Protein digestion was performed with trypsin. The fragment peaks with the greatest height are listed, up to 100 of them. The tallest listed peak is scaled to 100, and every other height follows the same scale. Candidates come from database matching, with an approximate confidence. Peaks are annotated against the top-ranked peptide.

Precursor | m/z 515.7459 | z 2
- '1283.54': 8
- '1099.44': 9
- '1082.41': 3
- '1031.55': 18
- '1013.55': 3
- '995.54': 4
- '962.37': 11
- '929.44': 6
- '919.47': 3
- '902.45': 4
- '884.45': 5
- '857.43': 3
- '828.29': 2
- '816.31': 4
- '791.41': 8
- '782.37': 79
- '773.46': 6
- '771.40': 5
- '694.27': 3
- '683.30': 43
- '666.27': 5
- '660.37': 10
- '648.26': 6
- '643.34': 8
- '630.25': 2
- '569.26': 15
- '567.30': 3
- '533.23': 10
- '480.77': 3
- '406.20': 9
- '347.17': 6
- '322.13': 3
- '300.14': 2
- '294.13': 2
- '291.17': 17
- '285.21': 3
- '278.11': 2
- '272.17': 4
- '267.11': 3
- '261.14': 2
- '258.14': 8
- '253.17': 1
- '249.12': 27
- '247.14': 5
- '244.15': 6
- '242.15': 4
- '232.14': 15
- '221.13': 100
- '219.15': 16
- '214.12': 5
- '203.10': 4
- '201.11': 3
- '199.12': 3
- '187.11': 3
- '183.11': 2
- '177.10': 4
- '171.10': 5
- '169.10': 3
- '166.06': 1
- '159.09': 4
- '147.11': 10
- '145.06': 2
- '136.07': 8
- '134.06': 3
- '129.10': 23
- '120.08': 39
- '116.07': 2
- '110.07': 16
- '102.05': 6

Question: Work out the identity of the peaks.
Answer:
- F immonium, 120.08
- y1-H2O, 129.10
- int. GS, 145.06
- int. VN, 214.12
- int. FV-CO, 219.15
- a2, 221.13
- int. FV, 247.14
- b2, 249.12
- int. NY, 278.11
- y3, 291.17
- y4, 406.20
- y5, 569.26
- y6-NH3, 666.27
- y6, 683.30
- y7, 782.37
- y8, 929.44

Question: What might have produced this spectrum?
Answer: TFVNYDGSK, probability 99%

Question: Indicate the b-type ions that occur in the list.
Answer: b2.

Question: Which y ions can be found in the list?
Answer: y3, y4, y5, y6, y7 and y8.